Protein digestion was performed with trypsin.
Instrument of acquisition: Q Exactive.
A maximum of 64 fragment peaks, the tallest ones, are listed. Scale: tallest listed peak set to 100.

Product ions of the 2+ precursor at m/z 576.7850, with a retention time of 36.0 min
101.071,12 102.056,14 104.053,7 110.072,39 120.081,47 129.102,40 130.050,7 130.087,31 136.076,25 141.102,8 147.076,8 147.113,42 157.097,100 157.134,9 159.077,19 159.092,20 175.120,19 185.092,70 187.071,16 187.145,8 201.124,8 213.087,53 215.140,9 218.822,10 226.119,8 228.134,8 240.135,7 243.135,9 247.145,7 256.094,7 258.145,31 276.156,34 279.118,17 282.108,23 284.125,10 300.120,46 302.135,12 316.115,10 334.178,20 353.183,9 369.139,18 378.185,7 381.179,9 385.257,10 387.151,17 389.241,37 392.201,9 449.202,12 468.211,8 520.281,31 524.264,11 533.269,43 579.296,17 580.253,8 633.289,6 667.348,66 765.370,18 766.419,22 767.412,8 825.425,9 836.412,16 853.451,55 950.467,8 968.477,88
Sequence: SPDSVFMLEK, probability 99%
Monoisotopic mass: 1151.5533 Da
Mass error: +1.9 ppm
Matched intensity: 75%
Cleavages seen: 9 of 9
Precursor neutral mass: 1151.555 Da
Ions assigned: 102.06 [imm E], 104.05 [imm M], 120.08 [imm F], 129.10 [y1-H2O], 130.09 [y1-NH3], 147.11 [y1], 157.10 [a2], 185.09 [b2], 213.09 [internal PD], 215.14 [internal LE-CO], 243.14 [internal LE], 247.15 [internal VF], 258.15 [y2-H2O], 276.16 [y2], 279.12 [internal FM], 282.11 [b3-H2O], 284.13 [internal DSV-H2O], 300.12 [b3], 302.14 [internal DSV], 334.18 [y5²⁺], 369.14 [b4-H2O], 378.19 [internal VFM], 387.15 [b4], 389.24 [y3], 392.20 [internal FML], 449.20 [internal DSVF], 468.21 [b5-H2O], 520.28 [y4], 524.26 [y9-H2O²⁺], 533.27 [y9²⁺], 633.29 [b6], 667.35 [y5], 766.42 [y6], 853.45 [y7], 950.47 [y8-H2O], 968.48 [y8]